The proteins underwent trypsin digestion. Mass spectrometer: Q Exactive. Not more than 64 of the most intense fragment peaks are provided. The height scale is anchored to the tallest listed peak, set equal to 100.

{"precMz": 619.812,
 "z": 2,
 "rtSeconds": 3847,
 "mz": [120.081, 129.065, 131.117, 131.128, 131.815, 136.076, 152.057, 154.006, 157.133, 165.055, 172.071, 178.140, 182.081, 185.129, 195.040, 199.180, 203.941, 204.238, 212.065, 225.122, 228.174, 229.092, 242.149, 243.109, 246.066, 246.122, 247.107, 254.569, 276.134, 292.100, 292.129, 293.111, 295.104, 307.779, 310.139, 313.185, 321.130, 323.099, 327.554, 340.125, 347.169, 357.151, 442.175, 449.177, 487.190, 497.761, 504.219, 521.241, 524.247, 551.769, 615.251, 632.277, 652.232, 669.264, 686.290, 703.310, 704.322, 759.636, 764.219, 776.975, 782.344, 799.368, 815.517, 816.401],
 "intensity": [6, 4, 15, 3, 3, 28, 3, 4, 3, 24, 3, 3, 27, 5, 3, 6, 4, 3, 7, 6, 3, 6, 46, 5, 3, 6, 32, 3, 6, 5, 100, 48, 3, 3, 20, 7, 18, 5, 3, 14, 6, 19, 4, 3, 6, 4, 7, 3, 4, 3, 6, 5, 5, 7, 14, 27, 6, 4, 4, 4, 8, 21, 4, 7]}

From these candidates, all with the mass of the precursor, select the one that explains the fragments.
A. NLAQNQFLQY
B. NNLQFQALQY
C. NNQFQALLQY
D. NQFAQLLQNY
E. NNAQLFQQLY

NNQFQALLQY, option C.

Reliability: almost certain, 99%
Peaks accounted for:
120.081 imm F
136.076 imm Y
182.081 y1
212.065 b2-NH3
229.092 b2
292.129 y2-H2O
293.111 y2-NH3
310.139 y2
313.185 internal QAL
340.125 b3-NH3
347.169 internal FQA
357.151 b3
487.190 b4-NH3
504.219 b4
615.251 b5-NH3
632.277 b5
686.290 b6-NH3
703.310 b6
799.368 b7-NH3
816.401 b7